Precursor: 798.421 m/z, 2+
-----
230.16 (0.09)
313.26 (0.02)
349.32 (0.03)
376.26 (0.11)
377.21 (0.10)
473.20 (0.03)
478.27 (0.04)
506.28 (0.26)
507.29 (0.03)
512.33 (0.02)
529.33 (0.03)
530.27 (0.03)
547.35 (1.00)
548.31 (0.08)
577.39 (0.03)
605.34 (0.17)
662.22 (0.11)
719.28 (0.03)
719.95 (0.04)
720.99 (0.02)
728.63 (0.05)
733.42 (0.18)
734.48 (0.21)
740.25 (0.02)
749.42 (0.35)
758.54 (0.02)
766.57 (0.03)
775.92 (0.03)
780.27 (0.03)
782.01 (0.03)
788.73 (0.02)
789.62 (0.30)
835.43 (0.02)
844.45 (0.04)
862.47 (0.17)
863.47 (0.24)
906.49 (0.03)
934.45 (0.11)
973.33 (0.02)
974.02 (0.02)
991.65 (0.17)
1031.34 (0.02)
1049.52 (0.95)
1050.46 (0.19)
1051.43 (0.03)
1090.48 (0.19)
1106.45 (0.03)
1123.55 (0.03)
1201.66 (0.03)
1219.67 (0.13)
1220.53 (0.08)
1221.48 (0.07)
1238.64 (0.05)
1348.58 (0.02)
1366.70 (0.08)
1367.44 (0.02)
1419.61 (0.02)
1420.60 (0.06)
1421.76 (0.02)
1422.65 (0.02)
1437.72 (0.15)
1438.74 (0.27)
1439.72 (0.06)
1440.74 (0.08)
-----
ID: [TMT6plex]-FEVEEADGNK[TMT6plex] (confident, 99%)
Modifications: a TMT 6/10/11-plex tag on the N-terminus and a TMT 6/10/11-plex tag on K10
Molecular formula: C64[13C]8H112N14[15N]2O24
Calculated monoisotopic mass: 1594.8244 Da
Matched intensity: 74%
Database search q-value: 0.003
Precursor neutral mass: 1594.827 Da
Stretches of unproven order: none
What each peak is: 349.32 -> a1 | 376.26 -> y1 | 377.21 -> b1 | 478.27 -> a2 | 506.28 -> b2 | 507.29 -> b2 iso1 | 529.33 -> y3-H2O | 530.27 -> y3-NH3 | 547.35 -> y3 | 548.31 -> y3 iso1 | 577.39 -> a3 | 605.34 -> b3 | 662.22 -> y4 | 733.42 -> y5 | 734.48 -> b4 | 789.62 -> p-H2O++ | 835.43 -> a5 | 844.45 -> y6-H2O | 862.47 -> y6 | 863.47 -> b5 | 906.49 -> a6 | 934.45 -> b6 | 991.65 -> y7 | 1049.52 -> b7 | 1050.46 -> b7 iso1 | 1090.48 -> y8 | 1106.45 -> b8 | 1201.66 -> y9-H2O | 1219.67 -> y9 | 1220.53 -> b9 | 1221.48 -> b9 iso1

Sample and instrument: Sample species: Homo sapiens. The sample: material: cell line lysate. The peptides come from proteins digested with trypsin. Acquisition details: instrument Orbitrap Fusion, fragmentation CID. MS2 resolution: low (0.5 m/z tolerance).